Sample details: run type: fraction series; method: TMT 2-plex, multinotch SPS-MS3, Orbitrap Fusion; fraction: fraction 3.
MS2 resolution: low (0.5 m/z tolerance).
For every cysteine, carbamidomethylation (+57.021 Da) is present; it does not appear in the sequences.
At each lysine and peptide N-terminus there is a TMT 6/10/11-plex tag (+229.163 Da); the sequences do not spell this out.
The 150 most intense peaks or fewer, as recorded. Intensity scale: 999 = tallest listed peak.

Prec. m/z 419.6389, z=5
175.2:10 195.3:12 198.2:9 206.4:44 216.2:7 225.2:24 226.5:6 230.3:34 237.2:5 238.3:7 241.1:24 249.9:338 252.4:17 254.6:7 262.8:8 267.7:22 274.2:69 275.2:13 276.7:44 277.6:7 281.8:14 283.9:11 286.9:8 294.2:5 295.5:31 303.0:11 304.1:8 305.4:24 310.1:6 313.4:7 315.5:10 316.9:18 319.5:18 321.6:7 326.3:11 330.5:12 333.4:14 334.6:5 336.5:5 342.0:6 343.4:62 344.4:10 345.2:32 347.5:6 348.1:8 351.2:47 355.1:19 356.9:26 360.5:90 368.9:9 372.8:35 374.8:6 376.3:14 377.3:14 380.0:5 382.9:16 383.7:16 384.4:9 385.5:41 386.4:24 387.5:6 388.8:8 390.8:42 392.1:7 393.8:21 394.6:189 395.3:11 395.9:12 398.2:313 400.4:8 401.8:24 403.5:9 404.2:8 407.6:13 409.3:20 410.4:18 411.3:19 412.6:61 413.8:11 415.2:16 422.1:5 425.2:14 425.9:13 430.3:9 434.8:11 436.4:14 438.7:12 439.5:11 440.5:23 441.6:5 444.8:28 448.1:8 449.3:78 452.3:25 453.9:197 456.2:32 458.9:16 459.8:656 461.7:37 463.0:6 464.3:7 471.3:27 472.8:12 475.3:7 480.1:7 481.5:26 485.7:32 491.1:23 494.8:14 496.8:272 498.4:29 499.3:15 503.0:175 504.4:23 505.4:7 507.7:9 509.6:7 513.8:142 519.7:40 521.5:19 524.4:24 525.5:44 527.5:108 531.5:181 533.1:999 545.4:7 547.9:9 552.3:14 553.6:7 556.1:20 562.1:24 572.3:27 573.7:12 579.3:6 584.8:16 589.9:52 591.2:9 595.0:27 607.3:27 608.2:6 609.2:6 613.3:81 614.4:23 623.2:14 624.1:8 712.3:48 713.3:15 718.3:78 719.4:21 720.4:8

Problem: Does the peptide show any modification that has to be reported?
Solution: No.

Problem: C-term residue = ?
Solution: The residue is arginine (R).

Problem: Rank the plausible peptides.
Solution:
- ICSQLKGHVDSHVR (high)

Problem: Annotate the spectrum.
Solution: 249.9 y4++ | 274.2 y2+ | 453.9 y8++ | 459.8 y10+++ | 503.0 b2+ | 531.5 y12+++ | 533.1 b10+++ | 613.3 y5+ | 614.4 y5+ isotope | 712.3 y6+ | 713.3 y6+ isotope | 718.3 b4+ | 719.4 b4+ isotope

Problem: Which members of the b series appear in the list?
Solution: b2, b4 and b10.

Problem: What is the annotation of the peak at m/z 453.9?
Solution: Ion y8++ is the peak at m/z 453.9: the last 8 residues (GHVDSHVR), charge 2+.

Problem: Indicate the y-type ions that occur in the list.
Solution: y2, y4, y5, y6, y8, y10 and y12.